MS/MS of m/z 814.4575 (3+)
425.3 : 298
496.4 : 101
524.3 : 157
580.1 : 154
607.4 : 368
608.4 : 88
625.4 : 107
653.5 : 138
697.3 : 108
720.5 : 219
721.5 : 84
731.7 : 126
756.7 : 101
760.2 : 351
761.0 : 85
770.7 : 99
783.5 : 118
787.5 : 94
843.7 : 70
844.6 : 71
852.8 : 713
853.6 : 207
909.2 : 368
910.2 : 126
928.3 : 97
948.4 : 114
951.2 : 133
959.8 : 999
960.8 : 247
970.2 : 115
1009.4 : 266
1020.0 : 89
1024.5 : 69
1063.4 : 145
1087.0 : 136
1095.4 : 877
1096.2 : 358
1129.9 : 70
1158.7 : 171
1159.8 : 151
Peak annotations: y6+ (697.3) | y10+ (1158.7) | y10++ (580.1) | y11++ +M[Oxidation] (653.5) | y13++ +GV (731.7) | y14++ +G (760.2) | y16++ +AN (852.8) | y17++ +I (909.2) | y18++ +T (959.8) | y19++ +V (1009.4) | y21++ +GD (1095.4) | b4+ (425.3) | b5+ +V (524.3) | b6+ +T (625.4) | y16-H2O++ (843.7) | b6-H2O+ (607.4) | b7-H2O+ (720.5) | a5+ (496.4) | b6-H2O+ iso1 (608.4) | b7-H2O+ iso1 (721.5) | y10+ iso1 (1159.8)
First choice: [Delta:H(2)C(2)]-LLGDVTIANGGVM[Oxidation]PNIHNLLLPK
Confidence: tentative
Precursor neutral mass: 2440.351 Da

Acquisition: The sample is from Arabidopsis thaliana. Proteolysis was carried out with trypsin. Tandem mass spectra were obtained on LTQ Orbitrap Velos. Fragment m/z values are accurate only to about 0.5.